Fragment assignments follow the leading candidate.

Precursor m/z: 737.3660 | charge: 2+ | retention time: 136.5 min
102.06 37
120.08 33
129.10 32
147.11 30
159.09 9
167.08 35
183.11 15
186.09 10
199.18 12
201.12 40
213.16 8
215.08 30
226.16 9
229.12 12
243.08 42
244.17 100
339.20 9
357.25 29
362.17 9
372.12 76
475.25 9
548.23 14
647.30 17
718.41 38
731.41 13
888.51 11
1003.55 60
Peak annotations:
147.11 y1+
244.17 y2+
357.25 y3+
718.41 y6+
888.51 y8+
1003.55 y9+
243.08 b2+
372.12 b3+
129.10 y1-H2O+
226.16 y2-H2O+
215.08 a2+
201.12 int. EV-CO
213.16 int. VL
229.12 int. EV
362.17 int. FDV
475.25 int. IFDV
102.06 E immonium
120.08 F immonium
Peptide call: [-17.0265]-QMEVDGIFDVLPK
Assignment confidence: 0.99
Could also be: none
Mods: cyclisation to pyroglutamate on the N-terminus
Formula: C67H104N14O21S
Theoretical neutral mass: 1472.7221 Da
Mass error: -3.2 ppm
Residues whose order the peaks leave open: Q1-M2, G6-I7, F8-V10

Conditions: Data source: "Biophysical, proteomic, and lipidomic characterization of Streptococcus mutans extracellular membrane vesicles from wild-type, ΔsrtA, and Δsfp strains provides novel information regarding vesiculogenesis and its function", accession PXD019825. The specimen is from Streptococcus mutans serotype C. The sample: material: cytoplasmic membrane; medium: Terleckyj defined medium; genotype: sfp deletion. The digest was prepared with trypsin. Tandem mass spectra were obtained on Q Exactive HF.